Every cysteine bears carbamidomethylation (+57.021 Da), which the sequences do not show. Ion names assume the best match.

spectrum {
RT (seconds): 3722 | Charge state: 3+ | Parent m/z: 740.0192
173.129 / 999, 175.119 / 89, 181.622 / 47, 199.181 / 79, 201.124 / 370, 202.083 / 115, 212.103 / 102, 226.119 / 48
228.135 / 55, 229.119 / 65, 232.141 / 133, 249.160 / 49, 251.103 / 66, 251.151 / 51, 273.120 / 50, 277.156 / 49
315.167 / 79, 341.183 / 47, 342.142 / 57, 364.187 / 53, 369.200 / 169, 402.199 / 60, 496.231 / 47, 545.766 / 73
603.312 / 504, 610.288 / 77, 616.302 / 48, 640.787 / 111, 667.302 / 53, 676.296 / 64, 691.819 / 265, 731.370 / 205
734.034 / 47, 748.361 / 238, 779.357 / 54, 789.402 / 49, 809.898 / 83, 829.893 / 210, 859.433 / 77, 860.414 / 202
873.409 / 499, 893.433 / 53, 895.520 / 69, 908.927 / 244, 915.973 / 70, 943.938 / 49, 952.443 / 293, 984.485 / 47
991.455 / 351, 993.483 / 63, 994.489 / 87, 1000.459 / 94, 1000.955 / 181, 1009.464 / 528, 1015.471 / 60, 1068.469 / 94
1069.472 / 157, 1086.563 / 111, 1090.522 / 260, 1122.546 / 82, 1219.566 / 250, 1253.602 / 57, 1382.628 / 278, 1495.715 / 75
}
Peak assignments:
175.119 → y1 +R
232.141 → y2 +G
369.200 → y3 +H
603.312 → y5 +PH
731.370 → y6 +Q
860.414 → y7 +E
991.455 → y8 +M
496.231 → y8++
1090.522 → y9 +V
545.766 → y9++
1219.566 → y10 +E
610.288 → y10++
1382.628 → y11 +Y
691.819 → y11++
1495.715 → y12 +L
748.361 → y12++
829.893 → y13++ +Y
873.409 → y14++ +S
908.927 → y15++ +A
952.443 → y16++ +S
1009.464 → y17++ +N
201.124 → b2 +SL
315.167 → b3 +N
402.199 → b4 +S
943.938 → y16-NH3++
1000.459 → y17-H2O++
1000.955 → y17-NH3++
173.129 → a2
202.083 → internal NS
226.119 → internal QP
228.135 → internal LN
229.119 → internal EV
249.160 → internal YL-CO
251.103 → internal SY
273.120 → internal NSA
277.156 → internal YL
364.187 → internal SYL
Ranking:
  SLNSASYLYEVMEQPHHGR (0.99)
Molecular formula: C96H144N28O31S
Error: +3.8 ppm
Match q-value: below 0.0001
Stretches of unproven order: S1-L2, P15-H16

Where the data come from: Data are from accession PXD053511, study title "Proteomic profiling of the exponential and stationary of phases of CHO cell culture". Biological source: Cricetulus griseus. The sample: strain: CHO-K1GS (non-antibody producing); material: cell pellet; medium: CD FortiCHO with 4 mM L-glutamine; treatment: cycloheximide before harvest; dose: 100 µg/ml for 5 min; time: 96 h (exponential phase). Protein cleavage by trypsin. MS2 spectra: HCD, acquired on Orbitrap Eclipse.